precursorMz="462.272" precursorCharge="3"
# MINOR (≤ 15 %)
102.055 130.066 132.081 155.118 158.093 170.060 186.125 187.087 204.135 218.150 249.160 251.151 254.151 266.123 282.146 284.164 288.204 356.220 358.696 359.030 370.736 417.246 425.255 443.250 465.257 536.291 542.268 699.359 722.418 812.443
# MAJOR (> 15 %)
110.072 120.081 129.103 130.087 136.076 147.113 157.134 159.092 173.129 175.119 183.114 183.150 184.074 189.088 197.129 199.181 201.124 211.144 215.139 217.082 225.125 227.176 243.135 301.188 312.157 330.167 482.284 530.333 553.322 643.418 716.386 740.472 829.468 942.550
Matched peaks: 102.055 = immonium E, 110.072 = immonium H, 136.076 = immonium Y, 158.093 = y1-NH3, 173.129 = a2, 175.119 = y1, 183.114 = b2-H2O, 189.088 = internal SE-CO, 199.181 = internal II-CO, 201.124 = b2, 215.139 = internal EI-CO, 217.082 = internal SE, 225.125 = internal EI-H2O, 227.176 = internal II, 243.135 = internal EI, 251.151 = internal HL, 266.123 = internal AGH, 288.204 = y2, 312.157 = b3-H2O, 330.167 = b3, 356.220 = internal EII, 358.696 = y6++, 443.250 = b4, 465.257 = y4-NH3, 482.284 = y4, 536.291 = y5-NH3, 553.322 = y5, 699.359 = y6-NH3, 716.386 = y6, 812.443 = y7-NH3, 829.468 = y7, 942.550 = y8
Assignment: LSEIILYAGHLR
Estimated confidence: 0.99
Bonds covered: 9 of 11 | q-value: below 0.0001 | From protein: DNA-directed RNA polymerase subunit (NCU03986, Q7RXJ6) | Protein's organism: Neurospora crassa

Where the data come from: Taxon: Neurospora crassa. Digestion was done with trypsin. Instrument of acquisition: Q Exactive.